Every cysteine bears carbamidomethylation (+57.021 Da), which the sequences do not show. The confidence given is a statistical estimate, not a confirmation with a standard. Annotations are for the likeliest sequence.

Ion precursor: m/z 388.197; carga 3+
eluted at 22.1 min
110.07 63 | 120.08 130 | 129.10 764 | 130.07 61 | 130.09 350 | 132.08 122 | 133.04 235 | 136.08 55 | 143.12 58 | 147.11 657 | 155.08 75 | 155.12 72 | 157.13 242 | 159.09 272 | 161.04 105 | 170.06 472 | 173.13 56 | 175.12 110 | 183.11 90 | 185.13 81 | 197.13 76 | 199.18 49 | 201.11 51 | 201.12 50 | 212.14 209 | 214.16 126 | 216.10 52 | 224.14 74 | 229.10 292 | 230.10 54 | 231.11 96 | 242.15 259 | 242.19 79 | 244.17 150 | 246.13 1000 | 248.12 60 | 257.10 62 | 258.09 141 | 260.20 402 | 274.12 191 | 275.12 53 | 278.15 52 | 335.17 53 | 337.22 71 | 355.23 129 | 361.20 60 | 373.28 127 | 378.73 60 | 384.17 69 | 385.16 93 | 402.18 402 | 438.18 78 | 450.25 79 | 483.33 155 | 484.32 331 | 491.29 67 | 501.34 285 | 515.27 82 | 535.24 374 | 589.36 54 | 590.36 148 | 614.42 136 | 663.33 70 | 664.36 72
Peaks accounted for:
147.11: y1
278.15: y2
438.18: y3
535.24: y4
663.33: y5
129.10: y1-H2O
130.09: y1-NH3
133.04: Imm-C(cam)
159.09: Imm-W
Suggested sequence: WEALKPCMK [high]
Modified residues: only the fixed ones | Formula: C52H83N13O13S2 | Calculated monoisotopic mass: 1161.5675 Da | Intensity explained: 27% | Backbone bonds with an ion: 5 of 8 | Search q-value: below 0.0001
Likely interfering peptide: CLAGLLK [z=2] - y2 260.20, b2 274.12, y3 373.28, b4 402.18, y5 501.34, b5 515.27, y6 614.42

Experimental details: The sample is from Arabidopsis thaliana. Digested with trypsin. How were the spectra acquired? On Orbitrap Fusion Lumos, using HCD.